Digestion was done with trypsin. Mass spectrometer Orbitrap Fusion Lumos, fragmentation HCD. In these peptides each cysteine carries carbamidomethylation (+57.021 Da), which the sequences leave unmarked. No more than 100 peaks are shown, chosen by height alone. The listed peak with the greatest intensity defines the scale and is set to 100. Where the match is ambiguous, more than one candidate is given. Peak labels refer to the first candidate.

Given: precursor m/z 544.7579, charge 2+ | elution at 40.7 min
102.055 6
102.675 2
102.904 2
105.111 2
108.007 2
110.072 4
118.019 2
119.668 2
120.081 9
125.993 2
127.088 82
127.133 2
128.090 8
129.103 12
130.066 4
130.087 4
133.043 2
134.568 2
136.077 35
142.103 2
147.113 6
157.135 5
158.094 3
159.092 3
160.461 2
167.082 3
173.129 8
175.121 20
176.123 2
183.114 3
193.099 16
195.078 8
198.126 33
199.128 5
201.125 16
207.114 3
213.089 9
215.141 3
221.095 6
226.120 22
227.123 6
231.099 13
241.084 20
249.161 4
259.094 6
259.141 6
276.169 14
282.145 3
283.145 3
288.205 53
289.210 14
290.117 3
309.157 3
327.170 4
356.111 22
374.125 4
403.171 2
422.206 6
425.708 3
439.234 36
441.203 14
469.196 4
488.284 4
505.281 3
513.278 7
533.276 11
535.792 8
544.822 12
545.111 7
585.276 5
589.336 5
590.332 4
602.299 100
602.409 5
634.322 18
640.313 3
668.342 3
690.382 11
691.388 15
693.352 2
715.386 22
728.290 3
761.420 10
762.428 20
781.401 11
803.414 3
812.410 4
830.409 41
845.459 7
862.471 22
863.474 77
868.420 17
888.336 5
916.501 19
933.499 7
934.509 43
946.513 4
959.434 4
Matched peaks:
602.30  y4
830.41  y6
439.23  y3
136.08  imm(Y)
356.11  b3-H2O
715.39  y5
241.08  b2-H2O
175.12  y1
276.17  y2
231.10  a2
259.14  y2-NH3
259.09  b2
422.21  y3-NH3
102.06  a1
585.28  y4-NH3
374.13  b3
812.41  y6-H2O
469.20  b4-H2O
158.09  y1-NH3
176.12  y1 M+1
Candidate sequences:
* EEDIYYTR (confidence 90%)
Modified residues: none | Molecular formula: C48H69N11O18 | Precursor mass error: +17.5 ppm | Share of listed intensity explained: 32% | Bonds covered: 6 of 7 | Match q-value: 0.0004 | Precursor neutral mass: 1087.501 Da